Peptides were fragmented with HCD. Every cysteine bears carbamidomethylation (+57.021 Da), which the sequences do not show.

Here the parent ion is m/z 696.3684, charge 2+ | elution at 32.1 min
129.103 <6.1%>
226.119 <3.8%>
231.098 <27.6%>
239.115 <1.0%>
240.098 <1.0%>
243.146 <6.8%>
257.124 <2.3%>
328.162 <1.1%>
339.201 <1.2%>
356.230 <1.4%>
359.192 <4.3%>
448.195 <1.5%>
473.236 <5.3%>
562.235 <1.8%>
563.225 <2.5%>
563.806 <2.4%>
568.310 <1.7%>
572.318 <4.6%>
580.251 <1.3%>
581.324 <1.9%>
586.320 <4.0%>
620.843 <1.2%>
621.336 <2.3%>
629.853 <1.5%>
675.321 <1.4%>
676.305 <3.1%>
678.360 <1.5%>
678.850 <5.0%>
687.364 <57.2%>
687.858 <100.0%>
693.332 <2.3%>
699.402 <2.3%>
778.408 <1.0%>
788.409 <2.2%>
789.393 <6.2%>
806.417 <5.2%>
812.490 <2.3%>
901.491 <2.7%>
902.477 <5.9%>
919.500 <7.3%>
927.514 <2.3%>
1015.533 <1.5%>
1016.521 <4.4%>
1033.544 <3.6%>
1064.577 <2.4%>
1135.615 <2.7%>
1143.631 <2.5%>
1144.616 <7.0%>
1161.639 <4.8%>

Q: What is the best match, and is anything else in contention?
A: QQAHDLLINKPD [confident, 99%]

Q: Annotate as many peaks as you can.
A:
231.098,y2+
239.115,b2-H2O+
240.098,b2-NH3+
243.146,int(NK)
257.124,b2+
328.162,b3+
356.230,int(INK)
359.192,y3+
448.195,b4-NH3+
473.236,y4+
562.235,b5-H2O+
563.225,b5-NH3+
568.310,y10++
572.318,b10-H2O++
580.251,b5+
581.324,b10++
586.320,y5+
620.843,b11-H2O++
621.336,b11-NH3++
629.853,b11++
675.321,b6-H2O+
676.305,b6-NH3+
687.364,precursor-H2O++
687.858,precursor-NH3++
693.332,b6+
699.402,y6+
788.409,b7-H2O+
789.393,b7-NH3+
806.417,b7+
812.490,y7+
901.491,b8-H2O+
902.477,b8-NH3+
919.500,b8+
927.514,y8+
1015.533,b9-H2O+
1016.521,b9-NH3+
1033.544,b9+
1064.577,y9+
1135.615,y10+
1143.631,b10-H2O+
1144.616,b10-NH3+
1161.639,b10+

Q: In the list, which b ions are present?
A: b2, b3, b5, b6, b7, b8, b9, b10 and b11.

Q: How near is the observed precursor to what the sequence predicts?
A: Calculation gives m/z 696.3675, hence an error of +1.3 ppm.

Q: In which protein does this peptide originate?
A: Signal transducer and activator of transcription 5A (STAT5A, P42229), residues 601 to 612; the same sequence is also encoded elsewhere (other genes: 1).

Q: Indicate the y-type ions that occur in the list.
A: y2, y3, y4, y5, y6, y7, y8, y9 and y10.